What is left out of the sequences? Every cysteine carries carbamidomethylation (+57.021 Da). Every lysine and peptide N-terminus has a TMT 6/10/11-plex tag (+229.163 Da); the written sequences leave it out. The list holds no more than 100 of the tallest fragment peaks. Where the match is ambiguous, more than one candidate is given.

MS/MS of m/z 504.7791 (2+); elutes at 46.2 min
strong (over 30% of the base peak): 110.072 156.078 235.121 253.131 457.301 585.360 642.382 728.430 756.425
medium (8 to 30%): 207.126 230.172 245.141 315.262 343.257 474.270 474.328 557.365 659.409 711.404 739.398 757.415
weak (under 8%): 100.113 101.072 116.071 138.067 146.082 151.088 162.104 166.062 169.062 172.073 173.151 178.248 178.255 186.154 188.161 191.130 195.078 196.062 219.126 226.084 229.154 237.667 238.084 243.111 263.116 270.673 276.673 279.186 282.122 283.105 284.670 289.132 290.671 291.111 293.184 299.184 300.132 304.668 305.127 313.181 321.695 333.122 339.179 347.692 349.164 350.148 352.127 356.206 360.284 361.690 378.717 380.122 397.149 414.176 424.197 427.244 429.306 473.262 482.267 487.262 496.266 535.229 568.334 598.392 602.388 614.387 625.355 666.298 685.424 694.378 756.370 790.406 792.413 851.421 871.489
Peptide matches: {"LNQGNPH": "99%"}
Monoisotopic mass: 1007.5351 Da
Precursor mass error: +8.4 ppm
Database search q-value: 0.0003
Protein match: Cell division protein (Dhaf_2994, B8FYU4)
Residues the ladder does not order: none
Labelled peaks: [(101.072, "Q immonium"), (110.072, "H immonium"), (138.067, "y1-H2O"), (156.078, "y1"), (172.073, "internal GN"), (230.172, "intact tag"), (235.121, "y2-H2O"), (243.111, "internal NQ"), (253.131, "y2"), (300.132, "internal NQG"), (315.262, "a1"), (343.257, "b1"), (349.164, "y3-H2O"), (350.148, "y3-NH3"), (414.176, "internal NQGN"), (424.197, "y4"), (429.306, "a2"), (457.301, "b2"), (496.266, "precursor-NH3 2+"), (535.229, "y5-NH3"), (557.365, "a3"), (568.334, "b3-NH3"), (585.360, "b3"), (614.387, "a4"), (625.355, "b4-NH3"), (642.382, "b4"), (666.298, "y6"), (728.430, "a5"), (739.398, "b5-NH3"), (756.425, "b5")]

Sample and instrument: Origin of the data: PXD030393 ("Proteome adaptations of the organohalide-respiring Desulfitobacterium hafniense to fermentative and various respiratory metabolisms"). This sample is of Desulfitobacterium hafniense DCB-2 origin. The digest was prepared with trypsin. The instrument in this experiment was Orbitrap Fusion Lumos; ions were fragmented by HCD.